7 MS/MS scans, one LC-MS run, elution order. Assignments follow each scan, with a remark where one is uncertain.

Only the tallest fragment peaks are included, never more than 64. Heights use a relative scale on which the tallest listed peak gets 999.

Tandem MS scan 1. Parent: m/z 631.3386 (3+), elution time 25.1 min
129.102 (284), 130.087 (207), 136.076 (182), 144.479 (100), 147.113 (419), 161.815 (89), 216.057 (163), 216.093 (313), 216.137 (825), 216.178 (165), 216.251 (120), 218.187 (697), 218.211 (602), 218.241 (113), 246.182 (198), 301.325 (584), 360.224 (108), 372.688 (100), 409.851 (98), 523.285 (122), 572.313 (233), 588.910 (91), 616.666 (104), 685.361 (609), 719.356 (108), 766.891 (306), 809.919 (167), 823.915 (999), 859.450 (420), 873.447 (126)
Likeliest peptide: VRSAVQRGTSTPEYNVK (prob. 90%)
Bonds covered: 5 of 16
Observed mass: 1890.994 Da
Peak annotations:
129.102 284 y1-H2O
130.087 207 y1-NH3
136.076 182 Imm-Y
144.479 100 ?
147.113 419 y1
161.815 89 ?
216.057 163 ?
216.093 313 ?
216.137 825 ?
216.178 165 ?
216.251 120 ?
218.187 697 ?
218.211 602 ?
218.241 113 ?
246.182 198 y2
301.325 584 ?
360.224 108 y3
372.688 100 ?
409.851 98 ?
523.285 122 y4
572.313 233 b11++
588.910 91 ?
616.666 104 ?
685.361 609 b13++
719.356 108 ?
766.891 306 b14++
809.919 167 y15-H2O++
823.915 999 b15++
859.450 420 ?
873.447 126 b16++

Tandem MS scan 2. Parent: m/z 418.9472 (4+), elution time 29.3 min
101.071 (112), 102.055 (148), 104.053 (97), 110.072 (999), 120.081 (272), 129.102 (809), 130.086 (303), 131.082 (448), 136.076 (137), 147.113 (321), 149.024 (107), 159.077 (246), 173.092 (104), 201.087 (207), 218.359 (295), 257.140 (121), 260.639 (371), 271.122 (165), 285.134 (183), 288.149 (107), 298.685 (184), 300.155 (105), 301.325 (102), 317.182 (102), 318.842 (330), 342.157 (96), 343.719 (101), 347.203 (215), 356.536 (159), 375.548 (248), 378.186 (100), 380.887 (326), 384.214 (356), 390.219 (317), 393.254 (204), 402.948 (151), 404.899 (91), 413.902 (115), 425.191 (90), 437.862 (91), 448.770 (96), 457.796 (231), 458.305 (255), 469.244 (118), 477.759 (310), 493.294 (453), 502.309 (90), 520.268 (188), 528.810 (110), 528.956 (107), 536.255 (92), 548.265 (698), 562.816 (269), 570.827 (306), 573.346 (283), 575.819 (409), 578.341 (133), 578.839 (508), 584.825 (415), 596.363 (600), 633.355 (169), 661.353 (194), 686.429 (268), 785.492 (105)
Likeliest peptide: HFGM(+15.99)LHRWDDSQK (prob. 90%)
Bonds covered: 5 of 12
Observed mass: 1671.760 Da
Peak annotations:
101.071 112 Imm-Q
102.055 148 ?
104.053 97 Imm-M
110.072 999 Imm-H
120.081 272 Imm-F
129.102 809 y1-H2O
130.086 303 y1-NH3
131.082 448 ?
136.076 137 ?
147.113 321 y1
149.024 107 ?
159.077 246 ?
173.092 104 y3-NH3++
201.087 207 ?
218.359 295 ?
257.140 121 a2
260.639 371 ?
271.122 165 ?
285.134 183 b2
288.149 107 ?
298.685 184 ?
300.155 105 ?
301.325 102 ?
317.182 102 ?
318.842 330 ?
342.157 96 b3
343.719 101 ?
347.203 215 ?
356.536 159 ?
375.548 248 ?
378.186 100 ?
380.887 326 ?
384.214 356 ?
390.219 317 ?
393.254 204 ?
402.948 151 p-CH4SO++++
404.899 91 ?
413.902 115 ?
425.191 90 b4-CH4SO
437.862 91 b10+++
448.770 96 ?
457.796 231 ?
458.305 255 ?
469.244 118 ?
477.759 310 ?
493.294 453 ?
502.309 90 ?
520.268 188 ?
528.810 110 ?
528.956 107 ?
536.255 92 y8++
548.265 698 ?
562.816 269 ?
570.827 306 ?
573.346 283 ?
575.819 409 ?
578.341 133 ?
578.839 508 ?
584.825 415 ?
596.363 600 ?
633.355 169 ?
661.353 194 ?
686.429 268 ?
785.492 105 ?

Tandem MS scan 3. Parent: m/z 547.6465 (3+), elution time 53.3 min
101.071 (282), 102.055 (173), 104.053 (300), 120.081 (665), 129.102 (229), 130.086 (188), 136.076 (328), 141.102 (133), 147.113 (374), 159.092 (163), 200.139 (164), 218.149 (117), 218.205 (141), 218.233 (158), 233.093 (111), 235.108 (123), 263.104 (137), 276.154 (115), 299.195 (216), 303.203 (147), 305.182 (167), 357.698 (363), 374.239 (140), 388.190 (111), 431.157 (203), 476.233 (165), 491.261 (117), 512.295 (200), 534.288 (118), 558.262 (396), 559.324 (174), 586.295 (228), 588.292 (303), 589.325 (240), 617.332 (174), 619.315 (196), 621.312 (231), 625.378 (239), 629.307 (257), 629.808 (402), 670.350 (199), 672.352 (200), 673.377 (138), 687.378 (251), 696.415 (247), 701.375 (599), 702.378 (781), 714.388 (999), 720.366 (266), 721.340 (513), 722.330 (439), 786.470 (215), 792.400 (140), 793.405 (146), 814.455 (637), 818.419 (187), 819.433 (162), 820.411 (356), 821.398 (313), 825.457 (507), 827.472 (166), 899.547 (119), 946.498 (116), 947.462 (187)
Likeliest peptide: RAGVTCIILPAENRK (prob. 90%)
Bonds covered: 6 of 14
Observed mass: 1639.918 Da
Peak annotations:
101.071 282 ?
102.055 173 Imm-E
104.053 300 ?
120.081 665 ?
129.102 229 y1-H2O
130.086 188 y1-NH3
136.076 328 ?
141.102 133 ?
147.113 374 y1
159.092 163 ?
200.139 164 ?
218.149 117 ?
218.205 141 ?
218.233 158 ?
233.093 111 ?
235.108 123 ?
263.104 137 ?
276.154 115 ?
299.195 216 ?
303.203 147 ?
305.182 167 ?
357.698 363 y6++
374.239 140 ?
388.190 111 ?
431.157 203 ?
476.233 165 ?
491.261 117 ?
512.295 200 ?
534.288 118 ?
558.262 396 ?
559.324 174 ?
586.295 228 ?
588.292 303 b6
589.325 240 ?
617.332 174 y5
619.315 196 ?
621.312 231 ?
625.378 239 ?
629.307 257 ?
629.808 402 ?
670.350 199 ?
672.352 200 ?
673.377 138 a7
687.378 251 ?
696.415 247 ?
701.375 599 b7
702.378 781 ?
714.388 999 y6
720.366 266 ?
721.340 513 ?
722.330 439 ?
786.470 215 ?
792.400 140 ?
793.405 146 ?
814.455 637 b8
818.419 187 ?
819.433 162 ?
820.411 356 ?
821.398 313 ?
825.457 507 ?
827.472 166 y7
899.547 119 ?
946.498 116 ?
947.462 187 ?
Another precursor seems to contribute: AGRSADYVVTGAWSAK, charge 3, m/z 546.95; its peaks: 218.149 -> y2, 305.182 -> y3, 491.261 -> y4, 558.262 -> b6, 619.315 -> y6, 720.366 -> y7, 819.433 -> y8

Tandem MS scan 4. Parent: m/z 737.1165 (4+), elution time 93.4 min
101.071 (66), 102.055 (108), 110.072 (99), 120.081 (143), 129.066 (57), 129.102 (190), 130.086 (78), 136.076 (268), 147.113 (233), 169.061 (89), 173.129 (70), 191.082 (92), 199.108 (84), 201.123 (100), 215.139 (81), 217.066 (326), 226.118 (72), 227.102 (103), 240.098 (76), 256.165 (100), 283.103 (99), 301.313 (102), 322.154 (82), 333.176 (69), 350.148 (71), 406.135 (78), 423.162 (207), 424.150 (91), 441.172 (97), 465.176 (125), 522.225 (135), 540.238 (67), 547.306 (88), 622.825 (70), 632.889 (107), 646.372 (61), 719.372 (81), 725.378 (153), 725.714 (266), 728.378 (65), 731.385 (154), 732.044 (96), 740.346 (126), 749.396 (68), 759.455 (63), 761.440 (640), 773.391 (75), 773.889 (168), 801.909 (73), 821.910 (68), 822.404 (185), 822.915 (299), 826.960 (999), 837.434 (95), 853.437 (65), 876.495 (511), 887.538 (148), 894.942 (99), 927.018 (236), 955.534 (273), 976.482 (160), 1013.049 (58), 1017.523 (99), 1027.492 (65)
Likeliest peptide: AALAGGTTM(+15.99)IIDHVVPEPESSLTEAYEK (prob. 60%) or something unlisted (prob. 40%)
Observed mass: 2944.437 Da
Peak annotations:
101.071 66 ?
102.055 108 Imm-E
110.072 99 Imm-H
120.081 143 ?
129.066 57 ?
129.102 190 y1-H2O
130.086 78 y1-NH3
136.076 268 Imm-Y
147.113 233 y1
169.061 89 ?
173.129 70 ?
191.082 92 ?
199.108 84 ?
201.123 100 ?
215.139 81 ?
217.066 326 ?
226.118 72 ?
227.102 103 ?
240.098 76 ?
256.165 100 b3
283.103 99 ?
301.313 102 ?
322.154 82 ?
333.176 69 ?
350.148 71 ?
406.135 78 ?
423.162 207 ?
424.150 91 ?
441.172 97 ?
465.176 125 ?
522.225 135 ?
540.238 67 ?
547.306 88 ?
622.825 70 ?
632.889 107 ?
646.372 61 ?
719.372 81 y19+++
725.378 153 ?
725.714 266 ?
728.378 65 ?
731.385 154 ?
732.044 96 ?
740.346 126 y6
749.396 68 ?
759.455 63 ?
761.440 640 ?
773.391 75 ?
773.889 168 ?
801.909 73 ?
821.910 68 ?
822.404 185 ?
822.915 299 ?
826.960 999 ?
837.434 95 ?
853.437 65 y7
876.495 511 ?
887.538 148 ?
894.942 99 ?
927.018 236 ?
955.534 273 ?
976.482 160 ?
1013.049 58 ?
1017.523 99 ?
1027.492 65 y9

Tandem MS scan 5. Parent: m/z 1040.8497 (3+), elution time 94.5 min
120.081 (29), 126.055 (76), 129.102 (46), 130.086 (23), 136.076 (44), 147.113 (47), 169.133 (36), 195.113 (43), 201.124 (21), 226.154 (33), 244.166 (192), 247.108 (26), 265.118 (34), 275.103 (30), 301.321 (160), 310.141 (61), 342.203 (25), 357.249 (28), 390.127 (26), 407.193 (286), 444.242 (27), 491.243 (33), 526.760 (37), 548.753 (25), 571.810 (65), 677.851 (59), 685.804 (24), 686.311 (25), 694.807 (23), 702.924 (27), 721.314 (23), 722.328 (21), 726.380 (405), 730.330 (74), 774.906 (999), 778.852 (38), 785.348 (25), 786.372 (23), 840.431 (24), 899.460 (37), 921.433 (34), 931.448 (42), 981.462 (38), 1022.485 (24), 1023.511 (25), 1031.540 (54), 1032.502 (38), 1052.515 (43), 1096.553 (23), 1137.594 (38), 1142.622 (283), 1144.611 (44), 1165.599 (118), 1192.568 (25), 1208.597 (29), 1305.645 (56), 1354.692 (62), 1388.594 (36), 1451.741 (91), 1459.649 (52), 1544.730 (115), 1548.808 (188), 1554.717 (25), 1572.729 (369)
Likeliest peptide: EYDPVEARQGQDAIPPPDPGEQIFNLPK (prob. 90%)
Bonds covered: 9 of 27
Observed mass: 3119.527 Da
Peak annotations:
120.081 29 Imm-F
126.055 76 ?
129.102 46 y1-H2O
130.086 23 y1-NH3
136.076 44 Imm-Y
147.113 47 y1
169.133 36 ?
195.113 43 int. PP
201.124 21 ?
226.154 33 y2-H2O
244.166 192 y2
247.108 26 ?
265.118 34 a2
275.103 30 b2-H2O
301.321 160 ?
310.141 61 int. PPD
342.203 25 ?
357.249 28 y3
390.127 26 b3-H2O
407.193 286 int. PPPD
444.242 27 ?
491.243 33 ?
526.760 37 ?
548.753 25 ?
571.810 65 y10++
677.851 59 y12++
685.804 24 b12-H2O++
686.311 25 b12-H2O++ isotope
694.807 23 b12++
702.924 27 ?
721.314 23 b13-H2O++
722.328 21 ?
726.380 405 y13++
730.330 74 b13++
774.906 999 y14++
778.852 38 ?
785.348 25 ?
786.372 23 ?
840.431 24 ?
899.460 37 ?
921.433 34 ?
931.448 42 ?
981.462 38 ?
1022.485 24 ?
1023.511 25 ?
1031.540 54 ?
1032.502 38 ?
1052.515 43 ?
1096.553 23 ?
1137.594 38 ?
1142.622 283 y10
1144.611 44 ?
1165.599 118 ?
1192.568 25 ?
1208.597 29 ?
1305.645 56 ?
1354.692 62 y12
1388.594 36 b12
1451.741 91 y13
1459.649 52 b13
1544.730 115 a14
1548.808 188 y14
1554.717 25 b14-H2O
1572.729 369 b14

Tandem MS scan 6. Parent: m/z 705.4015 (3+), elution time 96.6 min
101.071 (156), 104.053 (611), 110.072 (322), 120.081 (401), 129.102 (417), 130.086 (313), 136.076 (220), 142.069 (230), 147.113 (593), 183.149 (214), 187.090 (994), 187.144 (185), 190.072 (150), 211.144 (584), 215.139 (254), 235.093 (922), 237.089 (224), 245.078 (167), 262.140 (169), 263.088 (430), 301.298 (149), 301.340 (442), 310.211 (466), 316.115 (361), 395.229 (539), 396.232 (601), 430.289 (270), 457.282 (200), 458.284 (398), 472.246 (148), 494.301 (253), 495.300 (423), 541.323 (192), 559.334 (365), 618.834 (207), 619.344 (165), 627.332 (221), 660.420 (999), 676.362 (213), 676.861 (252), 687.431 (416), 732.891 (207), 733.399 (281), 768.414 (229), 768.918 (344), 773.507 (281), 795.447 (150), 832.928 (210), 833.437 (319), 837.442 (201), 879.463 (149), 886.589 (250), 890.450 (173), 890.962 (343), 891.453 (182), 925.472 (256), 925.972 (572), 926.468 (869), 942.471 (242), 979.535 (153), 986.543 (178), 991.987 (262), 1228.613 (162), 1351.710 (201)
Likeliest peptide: GRWAGVSLDQSALLPLRFK (prob. 90%)
Bonds covered: 6 of 18
Observed mass: 2113.183 Da
Peak annotations:
101.071 156 Imm-Q
104.053 611 ?
110.072 322 ?
120.081 401 Imm-F
129.102 417 y1-H2O
130.086 313 y1-NH3
136.076 220 ?
142.069 230 ?
147.113 593 y1
183.149 214 ?
187.090 994 ?
187.144 185 ?
190.072 150 ?
211.144 584 ?
215.139 254 ?
235.093 922 ?
237.089 224 ?
245.078 167 ?
262.140 169 ?
263.088 430 ?
301.298 149 ?
301.340 442 ?
310.211 466 ?
316.115 361 ?
395.229 539 ?
396.232 601 ?
430.289 270 ?
457.282 200 ?
458.284 398 ?
472.246 148 ?
494.301 253 ?
495.300 423 ?
541.323 192 ?
559.334 365 ?
618.834 207 ?
619.344 165 ?
627.332 221 b6
660.420 999 y5
676.362 213 ?
676.861 252 ?
687.431 416 ?
732.891 207 ?
733.399 281 ?
768.414 229 ?
768.918 344 ?
773.507 281 y6
795.447 150 ?
832.928 210 ?
833.437 319 ?
837.442 201 ?
879.463 149 ?
886.589 250 y7
890.450 173 ?
890.962 343 ?
891.453 182 ?
925.472 256 ?
925.972 572 ?
926.468 869 ?
942.471 242 b9
979.535 153 ?
986.543 178 ?
991.987 262 ?
1228.613 162 b12
1351.710 201 ?

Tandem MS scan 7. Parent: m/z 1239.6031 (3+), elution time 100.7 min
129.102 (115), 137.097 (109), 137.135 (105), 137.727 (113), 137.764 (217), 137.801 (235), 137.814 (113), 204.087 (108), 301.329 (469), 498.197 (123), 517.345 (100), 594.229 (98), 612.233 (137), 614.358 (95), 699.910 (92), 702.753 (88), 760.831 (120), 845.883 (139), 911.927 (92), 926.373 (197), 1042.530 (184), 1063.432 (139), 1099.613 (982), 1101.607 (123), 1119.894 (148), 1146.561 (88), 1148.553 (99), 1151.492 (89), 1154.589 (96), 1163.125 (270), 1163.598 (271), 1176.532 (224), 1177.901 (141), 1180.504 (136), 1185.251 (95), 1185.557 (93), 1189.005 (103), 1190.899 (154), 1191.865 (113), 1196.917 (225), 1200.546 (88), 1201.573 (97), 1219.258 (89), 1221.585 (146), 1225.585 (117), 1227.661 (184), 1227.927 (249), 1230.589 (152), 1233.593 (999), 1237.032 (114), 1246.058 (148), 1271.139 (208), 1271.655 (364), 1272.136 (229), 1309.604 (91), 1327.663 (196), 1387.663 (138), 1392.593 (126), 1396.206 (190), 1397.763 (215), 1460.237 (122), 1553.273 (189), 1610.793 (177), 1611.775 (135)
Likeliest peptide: EGSSHNWQHITDQIGMFCFTGLKPEQVERLTK (prob. 90%)
Bonds covered: 14 of 31
Observed mass: 3715.787 Da
Peak annotations:
129.102 115 y1-H2O
137.097 109 ?
137.135 105 ?
137.727 113 ?
137.764 217 ?
137.801 235 ?
137.814 113 ?
204.087 108 ?
301.329 469 ?
498.197 123 b5
517.345 100 y4
594.229 98 b6-H2O
612.233 137 b6
614.358 95 y10++
699.910 92 ?
702.753 88 ?
760.831 120 b13++
845.883 139 b15++
911.927 92 ?
926.373 197 b8
1042.530 184 y18++
1063.432 139 b9
1099.613 982 y9
1101.607 123 ?
1119.894 148 ?
1146.561 88 ?
1148.553 99 ?
1151.492 89 b20-H2O++
1154.589 96 y20-NH3++
1163.125 270 y20++
1163.598 271 ?
1176.532 224 b10
1177.901 141 ?
1180.504 136 b21-NH3++
1185.251 95 ?
1185.557 93 ?
1189.005 103 b21++
1190.899 154 ?
1191.865 113 ?
1196.917 225 ?
1200.546 88 ?
1201.573 97 ?
1219.258 89 ?
1221.585 146 ?
1225.585 117 ?
1227.661 184 ?
1227.927 249 ?
1230.589 152 ?
1233.593 999 p-H2O+++
1237.032 114 b22-NH3++
1246.058 148 ?
1271.139 208 y22++
1271.655 364 ?
1272.136 229 ?
1309.604 91 b23++
1327.663 196 y23++
1387.663 138 ?
1392.593 126 b12
1396.206 190 y24++
1397.763 215 ?
1460.237 122 y25++
1553.273 189 y26++
1610.793 177 ?
1611.775 135 ?

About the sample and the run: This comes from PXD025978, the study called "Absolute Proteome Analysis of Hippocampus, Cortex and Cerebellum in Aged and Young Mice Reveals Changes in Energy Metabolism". organism=Mus musculus. Recorded for this sample: strain: C57BL/10J; extract: SDS lysate, MED FASP LysC and trypsin digest. The proteins underwent trypsin digestion. Instrument = Q Exactive HF; fragmentation = HCD.